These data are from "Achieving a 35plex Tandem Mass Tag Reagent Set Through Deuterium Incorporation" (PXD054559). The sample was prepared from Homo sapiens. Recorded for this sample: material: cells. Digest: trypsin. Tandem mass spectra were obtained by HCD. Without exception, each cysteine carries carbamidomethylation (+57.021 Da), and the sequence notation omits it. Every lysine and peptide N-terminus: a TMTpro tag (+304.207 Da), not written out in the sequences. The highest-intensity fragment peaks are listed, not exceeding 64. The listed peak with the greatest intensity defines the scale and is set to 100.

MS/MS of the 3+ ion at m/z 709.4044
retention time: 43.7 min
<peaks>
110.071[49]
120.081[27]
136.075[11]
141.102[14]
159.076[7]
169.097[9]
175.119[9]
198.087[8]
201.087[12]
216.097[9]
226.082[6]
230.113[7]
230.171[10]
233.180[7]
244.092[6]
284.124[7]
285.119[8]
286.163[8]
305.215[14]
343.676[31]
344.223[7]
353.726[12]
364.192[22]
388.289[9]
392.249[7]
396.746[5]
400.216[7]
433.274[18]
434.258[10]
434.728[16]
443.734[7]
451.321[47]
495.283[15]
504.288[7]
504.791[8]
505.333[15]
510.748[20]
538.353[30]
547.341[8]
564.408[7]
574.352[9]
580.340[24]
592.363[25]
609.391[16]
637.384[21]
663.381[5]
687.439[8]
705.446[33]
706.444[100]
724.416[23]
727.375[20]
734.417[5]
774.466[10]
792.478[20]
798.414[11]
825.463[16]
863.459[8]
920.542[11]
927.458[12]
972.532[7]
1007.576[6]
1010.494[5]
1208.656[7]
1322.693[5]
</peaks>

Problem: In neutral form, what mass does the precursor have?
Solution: Applying (m/z − 1.00728) × 3 yields 2125.191 Da.

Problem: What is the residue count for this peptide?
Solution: Its length is 15 residues.

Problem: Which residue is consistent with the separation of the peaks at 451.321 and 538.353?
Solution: With a residue mass of 87.032, serine (S) matches the gap of 87.032.

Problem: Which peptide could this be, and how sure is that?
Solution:
#1 SISLSQSAENVPASK (prob. 0.99)

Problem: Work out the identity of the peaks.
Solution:
451.32,y1
538.35,y2
609.39,y3
706.44,y4
353.73,y4 2+
392.25,b1
505.33,b2
592.36,b3
705.45,b4
792.48,b5
920.54,b6
1007.58,b7
574.35,b3-H2O
687.44,b4-H2O
774.47,b5-H2O
305.22,cleaved tag

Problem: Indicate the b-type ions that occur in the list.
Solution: b1, b2, b3, b4, b5, b6 and b7.

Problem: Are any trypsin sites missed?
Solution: No site was missed.